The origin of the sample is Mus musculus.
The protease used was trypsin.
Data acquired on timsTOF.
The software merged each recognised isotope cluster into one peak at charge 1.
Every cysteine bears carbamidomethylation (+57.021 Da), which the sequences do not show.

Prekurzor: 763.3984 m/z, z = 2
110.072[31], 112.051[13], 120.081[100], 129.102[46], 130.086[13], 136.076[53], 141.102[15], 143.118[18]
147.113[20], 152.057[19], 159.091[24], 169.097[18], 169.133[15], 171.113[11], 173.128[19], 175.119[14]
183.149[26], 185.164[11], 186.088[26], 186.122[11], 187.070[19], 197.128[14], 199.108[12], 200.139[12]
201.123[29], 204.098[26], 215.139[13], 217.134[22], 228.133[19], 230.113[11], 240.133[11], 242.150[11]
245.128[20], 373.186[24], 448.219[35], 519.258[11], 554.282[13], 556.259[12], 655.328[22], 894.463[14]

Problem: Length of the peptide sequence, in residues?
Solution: Residue count: 15.

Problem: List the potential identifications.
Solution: TPVEEVPAAIAPFQG (99%)

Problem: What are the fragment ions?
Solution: 120.081 -> imm. F | 171.113 -> a2 | 186.088 -> y2-18 | 187.070 -> y2-17 | 199.108 -> b2 | 204.098 -> y2 | 240.133 -> int PAA | 373.186 -> int PFQ | 448.219 -> y4 | 519.258 -> y5 | 554.282 -> int PVEEV | 556.259 -> b5 | 655.328 -> b6 | 894.463 -> b9

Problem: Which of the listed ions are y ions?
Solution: y2, y4 and y5.